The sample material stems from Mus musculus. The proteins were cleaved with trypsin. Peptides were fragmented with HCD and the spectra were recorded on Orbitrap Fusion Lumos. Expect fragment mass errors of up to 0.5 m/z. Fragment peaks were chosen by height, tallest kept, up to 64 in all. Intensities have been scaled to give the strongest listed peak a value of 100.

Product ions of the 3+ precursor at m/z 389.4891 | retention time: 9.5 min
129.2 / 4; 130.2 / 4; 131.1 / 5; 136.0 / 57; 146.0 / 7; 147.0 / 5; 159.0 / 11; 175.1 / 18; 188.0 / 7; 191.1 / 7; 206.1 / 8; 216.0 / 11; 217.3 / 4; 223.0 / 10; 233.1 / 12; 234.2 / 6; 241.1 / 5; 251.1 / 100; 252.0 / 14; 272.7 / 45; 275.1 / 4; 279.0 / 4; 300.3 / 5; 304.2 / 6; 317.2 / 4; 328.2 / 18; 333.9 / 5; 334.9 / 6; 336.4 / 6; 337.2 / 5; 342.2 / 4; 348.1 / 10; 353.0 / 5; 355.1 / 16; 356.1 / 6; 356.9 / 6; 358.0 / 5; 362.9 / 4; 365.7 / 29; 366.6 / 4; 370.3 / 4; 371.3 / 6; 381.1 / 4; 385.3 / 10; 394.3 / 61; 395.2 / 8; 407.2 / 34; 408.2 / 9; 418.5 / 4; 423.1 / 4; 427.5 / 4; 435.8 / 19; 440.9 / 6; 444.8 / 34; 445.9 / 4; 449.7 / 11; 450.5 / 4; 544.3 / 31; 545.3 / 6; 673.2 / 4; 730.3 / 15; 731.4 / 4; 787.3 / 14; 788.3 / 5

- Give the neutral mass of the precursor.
  1165.445 Da = 3 × (m/z − 1.00728).

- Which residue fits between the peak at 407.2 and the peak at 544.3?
  Gap of 137.1 observed, consistent with residue mass 137.1 for histidine (H).

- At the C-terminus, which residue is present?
  Arginine (R)

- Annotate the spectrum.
  y1 (175.1) | y2 (304.2) | y3 (407.2) | y4 (544.3) | y4^2+ (272.7) | y5 (673.2) | y6 (730.3) | y6^2+ (365.7) | y7 (787.3) | y7^2+ (394.3) | y8^2+ (444.8) | b2 (279.0) | y5-H2O^2+ (328.2) | y7-H2O^2+ (385.3) | y8-H2O^2+ (435.8) | a2 (251.1) | imm. Y (136.0) | y3 isotope (408.2) | y4 isotope (545.3) | y6 isotope (731.4) | y7 isotope (788.3)

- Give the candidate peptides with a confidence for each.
  - DYTGGEHCER	0.99

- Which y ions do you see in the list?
  y1, y2, y3, y4, y5, y6, y7 and y8.

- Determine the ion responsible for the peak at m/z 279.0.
  The annotation at m/z 279.0 is b2, which stands for the first 2 residues (DY), charge 1+.

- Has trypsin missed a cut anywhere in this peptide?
  None were missed.

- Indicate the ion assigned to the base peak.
  Assignment for m/z 251.1: a2, i.e. the first 2 residues (DY), charge 1+, minus CO.